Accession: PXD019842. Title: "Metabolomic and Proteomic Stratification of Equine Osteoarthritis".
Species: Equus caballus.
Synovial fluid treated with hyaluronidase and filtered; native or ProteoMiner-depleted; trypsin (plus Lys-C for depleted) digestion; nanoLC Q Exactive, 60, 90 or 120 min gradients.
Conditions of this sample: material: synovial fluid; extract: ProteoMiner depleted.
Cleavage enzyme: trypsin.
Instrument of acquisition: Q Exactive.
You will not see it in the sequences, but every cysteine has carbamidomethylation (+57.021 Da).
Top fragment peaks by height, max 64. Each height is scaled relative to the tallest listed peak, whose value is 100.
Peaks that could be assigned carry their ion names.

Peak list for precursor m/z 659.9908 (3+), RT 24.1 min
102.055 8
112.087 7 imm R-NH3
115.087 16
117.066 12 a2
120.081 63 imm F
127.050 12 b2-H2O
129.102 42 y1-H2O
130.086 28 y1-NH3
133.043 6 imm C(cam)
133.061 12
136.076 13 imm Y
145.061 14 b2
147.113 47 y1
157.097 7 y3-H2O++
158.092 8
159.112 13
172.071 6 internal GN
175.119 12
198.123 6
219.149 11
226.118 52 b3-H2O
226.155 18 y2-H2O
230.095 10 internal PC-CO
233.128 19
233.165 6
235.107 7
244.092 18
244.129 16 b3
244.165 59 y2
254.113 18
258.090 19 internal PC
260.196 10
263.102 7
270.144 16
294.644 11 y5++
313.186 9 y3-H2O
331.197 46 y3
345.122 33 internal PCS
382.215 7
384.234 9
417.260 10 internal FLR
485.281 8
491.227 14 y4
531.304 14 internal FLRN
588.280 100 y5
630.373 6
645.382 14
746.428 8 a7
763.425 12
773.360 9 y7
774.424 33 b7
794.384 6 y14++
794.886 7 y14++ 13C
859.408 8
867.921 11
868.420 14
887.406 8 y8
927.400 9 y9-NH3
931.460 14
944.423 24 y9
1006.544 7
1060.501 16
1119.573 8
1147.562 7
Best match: GSVFLRNPYGNNAPCSPK [firm]
Mods: only the fixed ones; Molecular formula: C86H132N26O26S; Calculated monoisotopic mass: 1976.9527 Da; Precursor error: -1.1 ppm; Protein match: C4a anaphylatoxin (LOC100059239, A0A9L0R7H5); Location: 54-71; Stretches of unproven order: G1-S2, L5-N7, P8-Y9, N12-A13
Probable co-eluting peptide: NRLTPYADELK (2+), giving y2 260.196, b3 384.234, b4 485.281, b8 931.460, b9 1060.501